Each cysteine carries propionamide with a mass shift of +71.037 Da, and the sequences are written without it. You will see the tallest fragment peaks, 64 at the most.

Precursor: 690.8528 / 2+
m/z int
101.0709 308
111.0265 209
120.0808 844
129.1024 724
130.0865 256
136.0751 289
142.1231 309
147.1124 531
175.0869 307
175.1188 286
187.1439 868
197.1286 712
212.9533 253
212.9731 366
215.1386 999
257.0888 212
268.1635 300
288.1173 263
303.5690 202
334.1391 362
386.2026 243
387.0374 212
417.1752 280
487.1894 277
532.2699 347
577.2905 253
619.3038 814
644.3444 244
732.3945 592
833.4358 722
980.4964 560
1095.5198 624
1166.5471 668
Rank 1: LTADFTLSQEQK (confidence 99%)
Calculated monoisotopic mass: 1379.6933 Da
Precursor mass error: -1.6 ppm
Matched intensity: 70%
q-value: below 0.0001
Protein: Small ribosomal subunit protein mS39 (PTCD3, Q2KI62)
Precursor neutral mass: 1379.691 Da
Order taken from the database: L1-T2, Q9-Q11
Peak labels: 101.0709: imm(Q), 120.0808: imm(F), 129.1024: y1-H2O, 130.0865: y1-NH3, 147.1124: y1, 187.1439: a2, 197.1286: b2-H2O, 215.1386: b2, 268.1635: b3-H2O, 288.1173: internal-TAD, 334.1391: internal-ADF, 386.2026: y3-H2O, 532.2699: y4, 619.3038: y5, 732.3945: y6, 833.4358: y7, 980.4964: y8, 1095.5198: y9

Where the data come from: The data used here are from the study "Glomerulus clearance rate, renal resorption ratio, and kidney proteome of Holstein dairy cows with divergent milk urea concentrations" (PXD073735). The sample under study is from Bos taurus. Kidney cortex and medulla powder was lysed, separated by SDS-PAGE, and each lane cut into 10 slices for in-gel trypsin digestion. Peptides were run on EASY-nLC 1200 C18 nanoLC with a Q Exactive HF Orbitrap; slice data merged per animal. Recorded for this sample: strain: German Holstein; material: kidney cortex and medulla; medium: total mixed ration, 15% crude protein. The digesting enzyme was trypsin. For these measurements the instrument was Q Exactive HF.